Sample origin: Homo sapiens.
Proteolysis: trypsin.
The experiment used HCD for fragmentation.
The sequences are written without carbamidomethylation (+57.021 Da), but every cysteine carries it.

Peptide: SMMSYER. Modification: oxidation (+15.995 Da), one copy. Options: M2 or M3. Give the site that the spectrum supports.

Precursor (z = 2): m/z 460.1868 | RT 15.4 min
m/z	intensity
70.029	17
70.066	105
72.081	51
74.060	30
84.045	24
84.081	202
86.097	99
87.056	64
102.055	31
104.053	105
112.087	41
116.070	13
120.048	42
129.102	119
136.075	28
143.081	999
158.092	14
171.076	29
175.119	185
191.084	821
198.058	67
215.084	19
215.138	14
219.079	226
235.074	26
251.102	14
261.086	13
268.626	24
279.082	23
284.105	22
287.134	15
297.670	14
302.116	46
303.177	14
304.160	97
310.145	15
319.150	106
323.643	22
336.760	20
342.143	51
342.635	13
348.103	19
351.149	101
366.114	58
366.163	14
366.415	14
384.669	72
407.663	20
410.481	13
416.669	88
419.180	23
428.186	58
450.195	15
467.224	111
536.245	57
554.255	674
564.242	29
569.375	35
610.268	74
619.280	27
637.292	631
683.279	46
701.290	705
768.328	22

Site = M3; peptide = SMM[Oxidation]SYER. Judged by b2 at 219.079, y5^2 at 351.149 and y5 at 701.290, the fit is to M3 and not to M2.

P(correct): 99%
Fragment ions: 84.045: imm(E-18) | 102.055: imm(E) | 104.053: imm(M) | 112.087: imm(R-17) | 136.075: imm(Y) | 158.092: y1-17 | 175.119: y1 | 191.084: a2 | 219.079: b2 | 235.074: int M[Oxidation]S | 251.102: int SY | 268.626: y4-18^2 | 279.082: int MM[Oxidation] | 287.134: y2-17 | 302.116: b3-64 | 304.160: y2 | 319.150: y5-64^2 | 342.143: y5-18^2 | 342.635: y5-17^2 | 348.103: b3-18 | 351.149: y5^2 | 366.114: b3 | 384.669: y6-64^2 | 407.663: y6-18^2 | 416.669: y6^2 | 428.186: precursor-64^2 | 450.195: y3-17 | 467.224: y3 | 536.245: y4-18 | 554.255: y4 | 637.292: y5-64 | 683.279: y5-18 | 701.290: y5 | 768.328: y6-64